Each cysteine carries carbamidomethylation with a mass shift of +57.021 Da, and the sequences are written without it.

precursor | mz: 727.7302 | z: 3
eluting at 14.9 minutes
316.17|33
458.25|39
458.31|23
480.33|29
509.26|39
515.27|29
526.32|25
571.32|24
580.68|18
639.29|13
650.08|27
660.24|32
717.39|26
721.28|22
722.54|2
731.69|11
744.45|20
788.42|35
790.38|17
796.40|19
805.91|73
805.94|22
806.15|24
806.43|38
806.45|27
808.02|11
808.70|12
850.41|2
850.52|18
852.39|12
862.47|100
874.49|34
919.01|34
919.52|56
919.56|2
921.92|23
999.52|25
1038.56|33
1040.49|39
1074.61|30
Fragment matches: y4 (458.31), y8 (874.49), y10 (1074.61), y16^2+ (805.94), y17^2+ (862.47), y18^2+ (919.01), b4 (458.25), b5 (571.32), y16^2+ iso1 (806.45), y18^2+ iso1 (919.52)
Rank 1: LACLIGVEGGHSLDTSLAVLR - fairly confident
Modifications: only the fixed ones
Chemical formula: C94H161N27O30S
Error: +2.9 ppm
Backbone bonds with an ion: 6 of 20
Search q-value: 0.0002
Species: Mus musculus
Order not shown by the fragments: L1-C3, G6-H11, S12-L13, D14-L17, A18-R21

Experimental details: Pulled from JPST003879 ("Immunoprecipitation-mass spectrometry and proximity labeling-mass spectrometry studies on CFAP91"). Sample origin: Mus musculus. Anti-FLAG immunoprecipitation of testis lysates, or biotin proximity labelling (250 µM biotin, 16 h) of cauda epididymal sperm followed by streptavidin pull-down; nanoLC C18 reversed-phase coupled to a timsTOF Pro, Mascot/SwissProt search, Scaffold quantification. The sample: method: nanoLC-MS/MS, timsTOF Pro. Protease: trypsin.